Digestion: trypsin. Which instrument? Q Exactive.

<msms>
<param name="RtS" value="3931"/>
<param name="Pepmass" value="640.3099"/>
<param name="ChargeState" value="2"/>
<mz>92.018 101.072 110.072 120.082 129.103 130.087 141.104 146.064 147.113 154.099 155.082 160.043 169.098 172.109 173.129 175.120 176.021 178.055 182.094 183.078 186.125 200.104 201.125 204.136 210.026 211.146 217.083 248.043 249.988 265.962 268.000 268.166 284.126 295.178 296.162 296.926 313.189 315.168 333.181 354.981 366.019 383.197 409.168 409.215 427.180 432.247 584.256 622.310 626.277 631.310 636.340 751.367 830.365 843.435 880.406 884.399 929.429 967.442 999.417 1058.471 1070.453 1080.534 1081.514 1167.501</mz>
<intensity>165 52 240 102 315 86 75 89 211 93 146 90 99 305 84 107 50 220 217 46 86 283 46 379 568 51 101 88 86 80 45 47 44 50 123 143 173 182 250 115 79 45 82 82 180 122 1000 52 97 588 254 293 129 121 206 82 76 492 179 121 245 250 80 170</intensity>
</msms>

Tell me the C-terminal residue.
It is lysine (K).

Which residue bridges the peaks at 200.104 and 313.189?
The gap amounts to 113.085; the matching residue is leucine or isoleucine (L/I) at residue mass 113.084.

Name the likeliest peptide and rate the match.
QALSEN[Deamidated]GFVEGK
Match confidence: secure
Also possible: none found

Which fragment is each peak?
a1+ (101.072) | immonium F (120.082) | y1-H2O+ (129.103) | y1-NH3+ (130.087) | y1+ (147.113) | a2+ (172.109) | internal LS-CO (173.129) | b2-H2O+ (182.094) | b2-NH3+ (183.078) | y2-H2O+ (186.125) | b2+ (200.104) | internal LS (201.125) | y2+ (204.136) | internal SE (217.083) | b3-H2O+ (295.178) | b3-NH3+ (296.162) | b3+ (313.189) | y3-H2O+ (315.168) | y3+ (333.181) | b4-NH3+ (383.197) | y4+ (432.247) | b6-H2O+ (626.277) | prec-H2O++ (631.310) | y6+ (636.340) | y7+ (751.367) | b8-H2O+ (830.365) | y8+ (880.406) | y9+ (967.442) | y10+ (1080.534)

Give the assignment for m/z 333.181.
m/z: 333.181 | Ion: y3+ | Description: the last 3 residues (EGK), charge 1+

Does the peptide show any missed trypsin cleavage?
No missed cleavages.

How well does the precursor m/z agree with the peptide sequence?
The mass error is -3.1 ppm, as the calculated m/z is 640.3119.